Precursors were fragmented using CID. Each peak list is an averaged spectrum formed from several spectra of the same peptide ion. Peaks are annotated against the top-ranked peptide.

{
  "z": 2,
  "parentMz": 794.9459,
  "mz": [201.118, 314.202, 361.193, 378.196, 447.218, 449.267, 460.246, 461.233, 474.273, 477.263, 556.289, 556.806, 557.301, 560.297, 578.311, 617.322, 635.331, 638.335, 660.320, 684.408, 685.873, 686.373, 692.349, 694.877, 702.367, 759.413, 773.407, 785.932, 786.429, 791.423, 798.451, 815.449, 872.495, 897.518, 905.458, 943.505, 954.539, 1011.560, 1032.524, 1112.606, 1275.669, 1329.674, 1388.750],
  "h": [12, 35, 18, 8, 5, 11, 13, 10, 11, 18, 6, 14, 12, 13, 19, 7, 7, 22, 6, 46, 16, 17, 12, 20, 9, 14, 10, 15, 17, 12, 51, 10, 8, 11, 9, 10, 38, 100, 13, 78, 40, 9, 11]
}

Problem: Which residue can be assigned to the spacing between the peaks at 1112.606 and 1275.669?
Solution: Gap 163.063: tyrosine (Y), residue mass 163.063.

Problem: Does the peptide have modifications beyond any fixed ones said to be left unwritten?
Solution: Negative.

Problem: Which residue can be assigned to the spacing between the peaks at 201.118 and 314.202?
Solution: Spacing 113.084 -> leucine or isoleucine (L/I), residue mass 113.084.

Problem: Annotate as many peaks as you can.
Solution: {"b2": 201.118, "b3": 314.202, "y2": 361.193, "IYT internal": 378.196, "y7²⁺": 449.267, "y3": 474.273, "b4": 477.263, "y10²⁺": 556.806, "y10²⁺ 13C": 557.301, "b5-H2O": 560.297, "b5": 578.311, "b6-H2O": 617.322, "b6": 635.331, "y11²⁺": 638.335, "y5": 684.408, "y12-H2O²⁺": 685.873, "y12-H2O²⁺ 13C": 686.373, "b7": 692.349, "y12²⁺": 694.877, "b8-H2O": 773.407, "prec-H2O²⁺": 785.932, "prec-NH3²⁺": 786.429, "b8": 791.423, "y6": 798.451, "y7": 897.518, "b9": 905.458, "y8": 954.539, "y9": 1011.560, "y10": 1112.606, "y11": 1275.669, "y12": 1388.750}

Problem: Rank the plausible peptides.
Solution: TVIYTGGVNPLLWR
ID confidence: 99%

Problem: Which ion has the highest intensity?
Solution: The signal at m/z 1011.560 is annotated y9: the last 9 residues (GGVNPLLWR), charge 1+.

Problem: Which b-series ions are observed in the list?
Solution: b2, b3, b4, b5, b6, b7, b8 and b9.

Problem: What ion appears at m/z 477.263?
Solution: m/z 477.263: b4, the first 4 residues (TVIY), charge 1+.

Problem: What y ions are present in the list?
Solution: y2, y3, y5, y6, y7, y8, y9, y10, y11 and y12.